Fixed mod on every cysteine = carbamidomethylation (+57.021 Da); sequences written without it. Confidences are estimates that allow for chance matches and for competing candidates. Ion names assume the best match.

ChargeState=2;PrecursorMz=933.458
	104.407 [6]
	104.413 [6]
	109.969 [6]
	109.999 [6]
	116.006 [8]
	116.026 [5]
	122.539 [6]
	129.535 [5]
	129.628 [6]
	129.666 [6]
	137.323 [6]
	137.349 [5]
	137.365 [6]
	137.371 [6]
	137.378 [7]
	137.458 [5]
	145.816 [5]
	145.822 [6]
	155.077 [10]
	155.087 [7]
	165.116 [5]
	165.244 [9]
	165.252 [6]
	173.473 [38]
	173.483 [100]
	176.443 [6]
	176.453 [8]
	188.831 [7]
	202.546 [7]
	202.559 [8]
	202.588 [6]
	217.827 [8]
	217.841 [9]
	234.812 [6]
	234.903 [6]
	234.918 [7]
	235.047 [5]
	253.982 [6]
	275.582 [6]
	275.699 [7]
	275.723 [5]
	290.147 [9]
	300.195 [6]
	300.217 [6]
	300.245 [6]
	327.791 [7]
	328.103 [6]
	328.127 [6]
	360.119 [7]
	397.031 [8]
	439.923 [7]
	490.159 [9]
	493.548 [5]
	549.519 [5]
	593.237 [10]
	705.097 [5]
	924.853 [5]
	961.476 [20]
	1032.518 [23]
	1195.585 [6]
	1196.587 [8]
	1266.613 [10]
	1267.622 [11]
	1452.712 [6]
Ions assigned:
- y2 +DR, 290.147
- y5 +GMD, 593.237
- y9, 961.476
- y10 +A, 1032.518
- y11 +Y, 1195.585
- y12 +A, 1266.613
- y11 isotope, 1196.587
- y12 isotope, 1267.622
Hits:
  VATAAGEAYAAALLGMDDR (90%)
Theoretical neutral mass: 1864.8989 Da
From protein: UPF0597 protein DVU_0440 (DVU_0440, Q72EX8)
Protein's organism: Nitratidesulfovibrio vulgaris
Measured neutral mass: 1864.901 Da

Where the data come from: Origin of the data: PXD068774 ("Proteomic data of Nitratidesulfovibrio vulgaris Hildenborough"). The sample was prepared from Nitratidesulfovibrio vulgaris str. Hildenborough. Cell pellets freeze-thaw lysed, deoxycholate, DTT/IAA, in-solution trypsin digestion, BSA spike, C18 ziptip desalting; nanoLC C18 120-min gradient, Orbitrap Fusion positive mode, CID MS2 in ion trap, label-free. Sample conditions: strain: Hildenborough DSM 644; material: whole cell pellet; treatment: no sulfamethoxazole; dose: 0 µM; medium: hydrogen, acetate, sulfate; time: day 31, late stationary phase; extract: tryptic digest of crude extract. The proteins underwent trypsin digestion. The measurements used Orbitrap Fusion as the mass spectrometer and HCD for fragmentation.